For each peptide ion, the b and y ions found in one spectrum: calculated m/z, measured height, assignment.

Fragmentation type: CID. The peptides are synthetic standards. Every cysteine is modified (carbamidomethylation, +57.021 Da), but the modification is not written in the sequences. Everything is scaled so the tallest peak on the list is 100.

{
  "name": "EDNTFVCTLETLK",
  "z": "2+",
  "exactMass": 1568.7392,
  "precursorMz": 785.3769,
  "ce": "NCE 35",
  "mz": [245.08, 260.20, 359.12, 361.24, 460.17, 482.26, 490.29, 603.37, 606.32, 607.24, 663.34, 704.42, 706.30, 720.86, 864.45, 866.33, 963.52, 967.38, 1080.47, 1110.59, 1209.51, 1211.63, 1310.56, 1325.68, 1423.64, 1440.70],
  "abundance": [1, 1, 1, 8, 4, 1, 16, 27, 2, 10, 18, 31, 14, 4, 100, 9, 73, 5, 5, 30, 5, 6, 2, 3, 4, 1],
  "assignment": ["b2", "y2", "b3", "y3", "b4", "y8++", "y4", "y5", "y10++", "b5", "y11++", "y6", "b6", "y12++", "y7", "b7", "y8", "b8", "b9", "y9", "b10", "y10", "b11", "y11", "b12", "y12"]
}

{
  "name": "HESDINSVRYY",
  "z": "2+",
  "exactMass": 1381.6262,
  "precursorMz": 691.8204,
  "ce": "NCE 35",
  "mz": [267.11, 344.18, 345.14, 354.14, 392.17, 401.20, 469.17, 501.25, 515.25, 519.75, 582.25, 600.31, 601.28, 623.29, 687.35, 696.29, 783.33, 801.39, 882.40, 914.47, 1029.50, 1038.50, 1116.53, 1201.56, 1245.57],
  "abundance": [41, 1, 3, 3, 1, 1, 21, 19, 1, 26, 11, 7, 25, 1, 1, 1, 4, 31, 8, 36, 16, 2, 100, 1, 35],
  "assignment": ["b2", "y5++", "y2", "b3", "b7++", "y6++", "b4", "y3", "y8++", "b9++", "b5", "y4", "b10++", "y10++", "y5", "b6", "b7", "y6", "b8", "y7", "y8", "b9", "y9", "b10", "y10"]
}

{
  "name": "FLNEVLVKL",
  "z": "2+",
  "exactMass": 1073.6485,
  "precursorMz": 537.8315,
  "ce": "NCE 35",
  "mz": [260.20, 261.16, 286.21, 359.27, 375.20, 407.76, 464.30, 472.28, 472.35, 504.25, 571.42, 603.31, 700.46, 716.40, 814.50, 815.47, 927.59, 943.56],
  "abundance": [53, 25, 1, 15, 5, 1, 2, 49, 49, 8, 12, 16, 13, 22, 75, 100, 3, 12],
  "assignment": ["y2", "b2", "y5++", "y3", "b3", "y7++", "y8++", "b8++", "y4", "b4", "y5", "b5", "y6", "b6", "y7", "b7", "y8", "b8"]
}

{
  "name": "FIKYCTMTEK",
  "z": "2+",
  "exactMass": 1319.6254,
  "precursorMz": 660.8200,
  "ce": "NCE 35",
  "mz": [261.16, 276.16, 305.15, 356.68, 377.20, 385.16, 389.25, 407.20, 466.70, 472.72, 508.24, 523.25, 530.74, 552.32, 587.29, 587.77, 609.29, 712.35, 769.32, 813.40, 932.39, 944.44, 1045.48, 1060.48, 1173.56, 1174.53],
  "abundance": [4, 2, 1, 1, 4, 1, 3, 1, 1, 1, 3, 4, 100, 12, 15, 15, 7, 3, 28, 2, 79, 3, 2, 36, 2, 5],
  "assignment": ["b2", "y2", "y5++", "b5++", "y3", "y6++", "b3", "b6++", "y7++", "b7++", "y4", "b8++", "y8++", "b4", "y9++", "b9++", "y5", "b5", "y6", "b6", "y7", "b7", "b8", "y8", "y9", "b9"]
}

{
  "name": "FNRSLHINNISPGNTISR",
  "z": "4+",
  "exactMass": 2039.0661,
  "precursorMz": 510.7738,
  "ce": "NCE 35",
  "mz": [175.12, 188.12, 238.65, 252.47, 253.13, 262.12, 262.15, 290.16, 295.67, 324.18, 328.18, 366.19, 372.70, 375.24, 378.20, 416.22, 418.22, 432.90, 434.74, 465.25, 472.76, 474.92, 476.28, 484.26, 491.76, 505.25, 522.27, 541.63, 548.79, 555.95, 590.33, 593.65, 593.66, 605.33, 618.34, 622.66, 643.35, 647.35, 648.84, 697.37, 711.88, 725.88, 744.40, 755.39, 768.42, 782.90, 811.93, 831.43, 833.43, 868.48, 933.48, 944.52, 982.52],
  "abundance": [2, 1, 2, 1, 1, 5, 5, 1, 2, 1, 1, 2, 40, 11, 1, 4, 3, 82, 2, 4, 4, 4, 4, 11, 6, 4, 2, 2, 15, 17, 2, 7, 7, 38, 4, 1, 3, 4, 100, 1, 2, 4, 21, 1, 1, 7, 1, 3, 4, 1, 1, 1, 1],
  "assignment": ["y1", "y3++", "y4++", "b6+++", "b4++", "b2", "y2", "b7+++", "y5++", "y6++", "b8+++", "b9+++", "y7++", "y3", "b6++", "y8++", "b3", "b11+++", "b7++", "b12+++", "y9++", "y13+++", "y4", "b13+++", "b8++", "b4", "b14+++", "y15+++", "b9++", "b15+++", "y5", "b16+++", "y16+++", "b10++", "b5", "b17+++", "y12++", "y6", "b11++", "b12++", "y13++", "b13++", "y7", "b6", "y14++", "b14++", "y15++", "y8", "b15++", "b7", "b17++", "y9", "b8"]
}

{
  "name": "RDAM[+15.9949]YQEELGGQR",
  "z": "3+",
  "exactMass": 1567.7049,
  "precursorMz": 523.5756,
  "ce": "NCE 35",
  "mz": [175.12, 209.11, 245.61, 265.66, 272.14, 303.18, 327.14, 330.18, 343.17, 360.20, 391.17, 394.70, 417.22, 455.69, 458.73, 490.21, 520.21, 530.30, 540.26, 576.75, 605.26, 633.77, 649.30, 653.27, 659.35, 697.80, 781.33, 788.39, 910.37, 916.45, 1039.41, 1152.50],
  "abundance": [3, 1, 1, 3, 1, 4, 1, 2, 2, 20, 13, 3, 74, 13, 3, 10, 1, 15, 2, 100, 18, 3, 1, 4, 11, 6, 4, 12, 3, 1, 4, 1],
  "assignment": ["y1", "y4++", "b4++", "y5++", "b2", "y2", "b5++", "y6++", "b3", "y3", "b6++", "y7++", "y4", "b7++", "y8++", "b4", "b8++", "y5", "y9++", "b9++", "b10++", "b11++", "y11++", "b5", "y6", "b12++", "b6", "y7", "b7", "y8", "b8", "b9"]
}

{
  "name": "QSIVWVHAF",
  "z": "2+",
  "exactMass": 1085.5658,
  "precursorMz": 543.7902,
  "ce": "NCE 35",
  "mz": [166.09, 216.10, 237.12, 237.13, 329.18, 330.17, 374.18, 428.25, 436.24, 461.25, 473.25, 614.33, 659.33, 713.40, 758.40, 850.46, 871.48, 921.49, 958.51],
  "abundance": [22, 8, 7, 7, 10, 3, 20, 11, 7, 92, 48, 2, 100, 4, 23, 2, 27, 31, 2],
  "assignment": ["y1", "b2", "y2", "y4++", "b3", "y5++", "y3", "b4", "y7++", "b8++", "y4", "b5", "y5", "b6", "y6", "b7", "y7", "b8", "y8"]
}

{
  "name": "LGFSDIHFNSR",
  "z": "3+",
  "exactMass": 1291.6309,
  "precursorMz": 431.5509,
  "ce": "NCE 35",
  "mz": [171.11, 175.12, 262.13, 262.15, 318.18, 330.66, 376.19, 385.70, 387.21, 405.21, 444.72, 459.23, 488.24, 516.25, 520.24, 523.26, 559.77, 561.77, 590.28, 633.32, 660.32, 770.38, 773.41, 888.43, 975.46],
  "abundance": [7, 1, 1, 1, 2, 2, 1, 1, 34, 1, 3, 1, 15, 2, 8, 4, 1, 49, 100, 1, 1, 1, 1, 1, 1],
  "assignment": ["b2", "y1", "y4++", "y2", "b3", "y5++", "y3", "b7++", "y6++", "b4", "y7++", "b8++", "y8++", "b9++", "b5", "y4", "b10++", "y9++", "y10++", "b6", "y5", "b7", "y6", "y7", "y8"]
}

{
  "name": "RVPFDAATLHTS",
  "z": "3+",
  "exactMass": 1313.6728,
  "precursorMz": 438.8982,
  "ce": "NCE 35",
  "mz": [177.12, 207.10, 229.12, 256.18, 279.65, 308.17, 315.17, 343.68, 344.16, 350.68, 353.23, 379.20, 408.20, 429.73, 457.24, 486.27, 500.30, 530.26, 554.80, 558.29, 579.79, 605.32, 615.32, 629.33, 686.36, 700.36, 757.40, 815.39, 858.45, 971.53],
  "abundance": [3, 5, 2, 23, 10, 22, 21, 59, 59, 10, 12, 65, 24, 100, 30, 7, 20, 9, 10, 59, 2, 26, 61, 27, 28, 7, 6, 1, 1, 1],
  "assignment": ["b3++", "y2", "y4++", "b2", "y5++", "b5++", "y6++", "b6++", "y3", "y7++", "b3", "b7++", "y8++", "b8++", "y4", "b9++", "b4", "y10++", "b10++", "y5", "y11++", "b11++", "b5", "y6", "b6", "y7", "b7", "y8", "b8", "b9"]
}

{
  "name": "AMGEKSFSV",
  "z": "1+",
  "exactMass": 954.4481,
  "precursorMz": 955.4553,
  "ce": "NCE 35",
  "mz": [352.19, 389.15, 439.22, 517.24, 567.31, 604.28, 696.36, 751.34, 753.38, 838.38, 884.42],
  "abundance": [1, 22, 1, 21, 23, 43, 6, 100, 39, 72, 4],
  "assignment": ["y3", "b4", "y4", "b5", "y5", "b6", "y6", "b7", "y7", "b8", "y8"]
}

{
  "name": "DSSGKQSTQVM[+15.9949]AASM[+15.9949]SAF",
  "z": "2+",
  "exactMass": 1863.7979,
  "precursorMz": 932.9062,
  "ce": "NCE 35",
  "mz": [290.10, 324.16, 347.12, 460.21, 471.19, 475.21, 558.22, 583.26, 603.27, 629.26, 654.30, 690.31, 697.81, 700.30, 759.85, 771.33, 788.36, 791.35, 814.85, 831.88, 847.33, 850.37, 875.39, 919.41, 946.40, 1018.48, 1074.46, 1165.52, 1175.51, 1236.55, 1262.54, 1307.59, 1390.60, 1394.62, 1518.69, 1541.66, 1575.71, 1628.69, 1662.75, 1699.73],
  "abundance": [1, 2, 3, 1, 8, 7, 33, 2, 20, 15, 5, 18, 5, 29, 7, 12, 27, 35, 20, 66, 83, 85, 15, 34, 25, 86, 26, 52, 19, 43, 14, 100, 9, 16, 1, 5, 1, 1, 1, 1],
  "assignment": ["b3", "y3", "b4", "b9++", "y4", "b5", "y5", "b11++", "b6", "y6", "b13++", "b7", "b14++", "y7", "y14++", "b15++", "y15++", "b8", "b16++", "y16++", "y8", "b17++", "y17++", "b9", "y9", "b10", "y10", "b11", "y11", "b12", "y12", "b13", "y13", "b14", "y14", "b15", "y15", "b16", "y16", "b17"]
}

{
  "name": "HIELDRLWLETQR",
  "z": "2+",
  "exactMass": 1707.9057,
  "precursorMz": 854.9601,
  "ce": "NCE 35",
  "mz": [251.15, 303.18, 380.19, 382.71, 404.23, 439.25, 473.26, 493.28, 532.29, 533.27, 551.31, 608.30, 646.35, 653.35, 665.37, 729.89, 764.40, 767.90, 786.43, 832.43, 877.49, 945.52, 1063.57, 1101.62, 1176.65, 1216.64, 1305.69, 1329.73, 1406.74, 1458.77, 1534.80],
  "abundance": [15, 3, 6, 3, 69, 1, 3, 6, 7, 19, 92, 83, 22, 7, 72, 21, 26, 11, 16, 82, 12, 67, 18, 100, 17, 1, 71, 6, 9, 1, 30],
  "assignment": ["b2", "y2", "b3", "b6++", "y3", "b7++", "y7++", "b4", "b8++", "y4", "y8++", "b5", "y5", "b10++", "y10++", "y11++", "b6", "b12++", "y12++", "y6", "b7", "y7", "b8", "y8", "b9", "y9", "b10", "y10", "b11", "y11", "b12"]
}